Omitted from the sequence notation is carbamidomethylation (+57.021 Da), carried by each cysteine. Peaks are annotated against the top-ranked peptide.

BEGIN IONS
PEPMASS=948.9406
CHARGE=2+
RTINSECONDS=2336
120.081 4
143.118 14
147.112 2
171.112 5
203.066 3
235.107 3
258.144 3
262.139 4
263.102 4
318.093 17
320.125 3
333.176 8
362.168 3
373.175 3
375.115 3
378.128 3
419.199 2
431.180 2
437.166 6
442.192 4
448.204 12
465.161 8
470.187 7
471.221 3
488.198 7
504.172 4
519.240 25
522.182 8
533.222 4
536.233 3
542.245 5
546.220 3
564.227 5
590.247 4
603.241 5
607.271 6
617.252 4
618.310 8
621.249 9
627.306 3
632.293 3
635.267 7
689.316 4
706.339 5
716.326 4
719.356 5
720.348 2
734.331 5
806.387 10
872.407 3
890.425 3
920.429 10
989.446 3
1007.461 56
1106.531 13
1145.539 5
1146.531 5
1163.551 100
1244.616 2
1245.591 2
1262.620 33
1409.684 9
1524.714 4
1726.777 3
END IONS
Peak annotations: y12 at 1163.551, y10 at 1007.461, y13 at 1262.620, y5 at 519.240, internal-SDD at 318.093, a2 at 143.118, y11 at 1106.531, y4 at 448.204, y9 at 920.429, y8 at 806.387, y14 at 1409.684, internal-SDDF at 465.161, y6 at 618.310, y3 at 333.176, b5-H2O at 470.187, b5 at 488.198, b6 at 635.267, a6 at 607.271, y12-NH3 at 1146.531, b2 at 171.112, y7 at 719.356, b7 at 734.331, a7 at 706.339, y12-H2O at 1145.539, y15 at 1524.714, y2 at 262.139, internal-DF at 263.102, b6-H2O at 617.252, F immonium at 120.081, b7-H2O at 716.326, internal-SD at 203.066, internal-DDF at 378.128, internal-DFV at 362.168, internal-DF-CO at 235.107, y17 at 1726.777, b4 at 373.175, b3 at 258.144, b9 at 890.425, y10-H2O at 989.446, b9-H2O at 872.407, y1 at 147.112, y4-NH3 at 431.180, y13-NH3 at 1245.591, y13-H2O at 1244.616
Hits:
* GISDDFVGVSNSTVADADK | 99%
Elemental formula: C79H125N21O33; Calculated mass: 1895.8749 Da; Error: -4.3 ppm; Explained intensity: 85%; Backbone bonds with an ion: 17 of 18; Measured neutral mass: 1895.867 Da; Order not fixed by the main ion series: G1-I2

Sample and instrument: The digesting enzyme was trypsin. Instrument = LTQ Orbitrap Elite; fragmentation = HCD.